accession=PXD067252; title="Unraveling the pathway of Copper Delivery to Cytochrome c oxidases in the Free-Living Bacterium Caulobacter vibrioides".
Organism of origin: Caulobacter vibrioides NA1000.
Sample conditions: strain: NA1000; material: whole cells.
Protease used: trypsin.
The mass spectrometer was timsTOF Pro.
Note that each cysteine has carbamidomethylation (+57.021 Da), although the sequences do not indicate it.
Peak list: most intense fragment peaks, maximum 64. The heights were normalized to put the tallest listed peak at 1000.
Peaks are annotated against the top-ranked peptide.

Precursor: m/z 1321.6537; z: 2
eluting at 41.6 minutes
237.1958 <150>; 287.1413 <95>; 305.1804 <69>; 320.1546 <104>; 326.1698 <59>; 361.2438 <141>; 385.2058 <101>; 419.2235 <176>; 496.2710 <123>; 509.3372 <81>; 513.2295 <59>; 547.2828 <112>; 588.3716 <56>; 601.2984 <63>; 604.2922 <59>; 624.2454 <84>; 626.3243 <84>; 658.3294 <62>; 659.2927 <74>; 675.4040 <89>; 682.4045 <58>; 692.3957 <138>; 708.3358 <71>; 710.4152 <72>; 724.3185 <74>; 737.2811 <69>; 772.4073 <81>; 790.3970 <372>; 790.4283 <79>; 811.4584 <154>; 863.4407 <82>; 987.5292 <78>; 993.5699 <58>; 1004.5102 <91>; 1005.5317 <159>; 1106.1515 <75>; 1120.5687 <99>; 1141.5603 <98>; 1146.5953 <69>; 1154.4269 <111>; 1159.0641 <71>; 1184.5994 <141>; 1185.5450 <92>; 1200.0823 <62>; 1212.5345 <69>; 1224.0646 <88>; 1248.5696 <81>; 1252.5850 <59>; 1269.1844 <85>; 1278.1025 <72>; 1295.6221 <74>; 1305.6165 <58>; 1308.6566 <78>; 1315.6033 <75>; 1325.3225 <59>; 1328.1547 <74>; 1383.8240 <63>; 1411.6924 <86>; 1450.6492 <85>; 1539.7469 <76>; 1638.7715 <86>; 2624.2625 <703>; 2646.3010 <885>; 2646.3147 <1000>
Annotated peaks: 305.1804: y3; 419.2235: y4; 547.2828: y6; 326.1698: b3; 496.2710: b5; 710.4152: b7; 811.4584: b8; 601.2984: y7-NH3; 692.3957: b7-H2O
Likeliest peptide: PVEGLTITGNYTYTEAELAAGANTGK isolated at M+1 [fairly confident]
Monoisotopic mass: 2640.2919 Da; Share of listed intensity explained: 12%; Precursor neutral mass: 2641.293 Da (M+1 peak)